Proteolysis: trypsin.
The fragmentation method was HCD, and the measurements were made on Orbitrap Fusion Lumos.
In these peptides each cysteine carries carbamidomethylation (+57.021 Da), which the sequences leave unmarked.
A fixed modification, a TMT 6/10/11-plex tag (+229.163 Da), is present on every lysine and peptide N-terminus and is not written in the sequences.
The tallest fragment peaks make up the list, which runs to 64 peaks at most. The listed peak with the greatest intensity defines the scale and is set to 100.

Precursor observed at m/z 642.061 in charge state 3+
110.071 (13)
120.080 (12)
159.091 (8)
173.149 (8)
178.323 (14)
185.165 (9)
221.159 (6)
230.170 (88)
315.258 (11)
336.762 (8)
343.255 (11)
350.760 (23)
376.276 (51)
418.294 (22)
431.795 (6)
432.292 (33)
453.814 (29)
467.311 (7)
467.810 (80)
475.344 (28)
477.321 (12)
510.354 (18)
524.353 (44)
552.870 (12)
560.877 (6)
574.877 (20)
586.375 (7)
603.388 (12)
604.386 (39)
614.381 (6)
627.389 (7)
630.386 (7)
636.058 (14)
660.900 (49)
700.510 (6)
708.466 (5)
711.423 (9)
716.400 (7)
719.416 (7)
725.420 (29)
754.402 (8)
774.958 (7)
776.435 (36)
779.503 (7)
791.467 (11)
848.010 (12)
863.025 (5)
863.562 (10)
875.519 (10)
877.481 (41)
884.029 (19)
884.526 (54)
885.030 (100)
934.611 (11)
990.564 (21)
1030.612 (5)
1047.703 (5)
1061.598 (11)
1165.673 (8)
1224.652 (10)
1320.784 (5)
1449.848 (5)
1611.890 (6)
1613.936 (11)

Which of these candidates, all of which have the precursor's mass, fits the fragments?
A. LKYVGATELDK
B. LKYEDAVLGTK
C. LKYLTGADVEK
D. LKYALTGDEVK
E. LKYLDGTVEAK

LKYALTGDEVK, labeled D.

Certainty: 0.99
Annotated peaks:
376.28	y1
475.34	y2
604.39	y3
719.42	y4
776.44	y5
877.48	y6
990.56	y7
1061.60	y8
1224.65	y9
791.47	y10++
343.26	b1
700.51	b2
350.76	b2++
432.29	b3++
934.61	b4
467.81	b4++
1047.70	b5
524.35	b5++
574.88	b6++
603.39	b7++
1320.78	b8
660.90	b8++
1449.85	b9
725.42	b9++
774.96	b10++
586.38	y3-H2O
315.26	a1
636.06	prec-H2O+++
230.17	whole tag